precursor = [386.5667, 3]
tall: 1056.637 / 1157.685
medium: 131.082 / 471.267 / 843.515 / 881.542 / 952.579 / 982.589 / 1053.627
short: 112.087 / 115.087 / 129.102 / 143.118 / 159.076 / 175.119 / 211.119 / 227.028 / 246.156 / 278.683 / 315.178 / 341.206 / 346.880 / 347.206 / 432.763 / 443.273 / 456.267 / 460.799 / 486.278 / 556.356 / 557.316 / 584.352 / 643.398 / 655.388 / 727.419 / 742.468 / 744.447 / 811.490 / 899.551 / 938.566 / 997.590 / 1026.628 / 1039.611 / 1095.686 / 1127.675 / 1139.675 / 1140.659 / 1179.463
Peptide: SARVGLARART
Conf.: confident
Molecular formula: C47H88N20O14; Calculated monoisotopic mass: 1156.6789 Da; Error: -0.5 ppm; Intensity explained: 42%; Cleavages seen: 7 of 10; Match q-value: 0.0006; Source protein: Napsin-A (NAPSA, O96009); Order not shown by the fragments: S1-A2, A9-T11
Fragment matches: parent at 1157.685, y(10)-NH3 at 1053.627, y(9)-NH3 at 982.589, y(8) at 843.515, a(2) at 131.082, b(5) at 471.267, y(5)-NH3 at 557.316, y(7) at 744.447, b(6) at 584.352, b(2) at 159.076, y(3) at 347.206, y(4)-NH3 at 486.278, y(7)-NH3 at 727.419, a(6) at 556.356, immonium R-NH3 at 112.087, b(3) at 315.178, b(8) at 811.490, b(9)-H2O++ at 432.763, b(7) at 655.388, a(5) at 443.273

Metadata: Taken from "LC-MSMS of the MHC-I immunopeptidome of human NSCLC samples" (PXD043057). Species: Homo sapiens. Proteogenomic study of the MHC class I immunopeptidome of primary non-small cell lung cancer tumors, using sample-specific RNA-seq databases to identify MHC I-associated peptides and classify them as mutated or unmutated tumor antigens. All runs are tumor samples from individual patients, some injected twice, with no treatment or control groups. Experimental condition: material: lung tumor tissue; clinical group: non-small cell lung carcinoma; extract: MHC class I immunoprecipitation (W6/32), eluted peptides. These are peptides measured without any protease digest. The instrument used was orbitrap.